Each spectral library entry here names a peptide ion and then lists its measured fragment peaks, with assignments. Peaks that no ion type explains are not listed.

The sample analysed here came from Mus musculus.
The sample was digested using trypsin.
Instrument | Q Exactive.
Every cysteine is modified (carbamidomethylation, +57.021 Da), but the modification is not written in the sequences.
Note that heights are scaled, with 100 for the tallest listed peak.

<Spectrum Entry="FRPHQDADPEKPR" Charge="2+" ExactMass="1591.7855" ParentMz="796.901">
<mz>626.363 967.439 287.150 400.267 781.377 304.176 175.119 272.171 255.145 235.119 110.072</mz>
<intensity>100 69 16 15 14 6 5 4 4 3 3</intensity>
<assignment>"y5" "b8" "b2-NH3" "y3" "b6" "b2" "y1" "y2" "y2-NH3" "internal PH" "Imm-H"</assignment>
</Spectrum>
Conf.: 0.99